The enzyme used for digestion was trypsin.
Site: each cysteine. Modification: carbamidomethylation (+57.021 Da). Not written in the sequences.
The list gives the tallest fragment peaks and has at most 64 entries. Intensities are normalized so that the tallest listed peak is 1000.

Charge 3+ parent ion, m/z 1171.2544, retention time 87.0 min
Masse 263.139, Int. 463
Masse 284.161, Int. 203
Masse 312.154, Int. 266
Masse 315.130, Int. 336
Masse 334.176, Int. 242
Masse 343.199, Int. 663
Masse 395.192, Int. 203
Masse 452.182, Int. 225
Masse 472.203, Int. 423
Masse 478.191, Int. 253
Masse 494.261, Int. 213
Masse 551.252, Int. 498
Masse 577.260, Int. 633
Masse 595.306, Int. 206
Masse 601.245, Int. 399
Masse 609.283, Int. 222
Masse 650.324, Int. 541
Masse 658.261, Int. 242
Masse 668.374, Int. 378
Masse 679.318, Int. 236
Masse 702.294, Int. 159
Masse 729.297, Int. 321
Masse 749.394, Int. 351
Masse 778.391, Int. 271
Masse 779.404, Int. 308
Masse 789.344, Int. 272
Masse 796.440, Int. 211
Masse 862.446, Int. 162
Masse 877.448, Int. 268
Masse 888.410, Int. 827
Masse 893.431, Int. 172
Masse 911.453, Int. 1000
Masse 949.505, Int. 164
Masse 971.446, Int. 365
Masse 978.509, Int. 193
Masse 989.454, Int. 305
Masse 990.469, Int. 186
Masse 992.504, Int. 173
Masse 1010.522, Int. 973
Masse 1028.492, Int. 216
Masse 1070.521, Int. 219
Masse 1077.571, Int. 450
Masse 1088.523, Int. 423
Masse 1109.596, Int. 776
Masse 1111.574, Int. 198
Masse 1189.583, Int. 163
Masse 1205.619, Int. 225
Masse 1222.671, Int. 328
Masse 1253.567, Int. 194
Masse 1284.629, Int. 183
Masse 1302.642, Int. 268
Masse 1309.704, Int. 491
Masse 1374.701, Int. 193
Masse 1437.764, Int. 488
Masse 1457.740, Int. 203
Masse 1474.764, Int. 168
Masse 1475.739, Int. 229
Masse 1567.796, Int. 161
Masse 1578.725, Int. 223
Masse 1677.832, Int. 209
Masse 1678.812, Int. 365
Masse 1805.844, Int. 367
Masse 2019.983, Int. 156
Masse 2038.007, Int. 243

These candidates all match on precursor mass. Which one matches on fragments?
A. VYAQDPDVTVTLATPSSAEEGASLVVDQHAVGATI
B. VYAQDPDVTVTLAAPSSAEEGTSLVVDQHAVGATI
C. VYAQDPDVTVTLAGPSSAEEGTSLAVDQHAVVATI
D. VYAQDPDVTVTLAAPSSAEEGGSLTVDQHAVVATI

Candidate A. In terms of matched b and y ions, the counts are 19 for A, 16 for B, 9 for C and 9 for D.

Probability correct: 99%
Fragment matches: y9 911.453 | y10 1010.522 | b8 888.410 | y11 1109.596 | y4-H2O 343.199 | b5 577.260 | y13 1309.704 | y15 1437.764 | b2 263.139 | b10 1088.523 | internal PSSAE 472.203 | internal PSSAEE 601.245 | y7 668.374 | b9-H2O 971.446 | y17-NH3 1678.812 | internal AQD 315.130 | y12 1222.671 | y8-NH3 779.404 | b9 989.454 | b7 789.344 | b12 1302.642 | internal PDV 312.154 | internal YAQD 478.191 | y21 2038.007 | b3 334.176 | b10-H2O 1070.521 | y8 796.440 | y17-H2O 1677.832 | b14-NH3 1457.740 | b12-H2O 1284.629 | y10-H2O 992.504 | y9-H2O 893.431 | b14 1474.764 | b11 1189.583 | y21-H2O 2019.983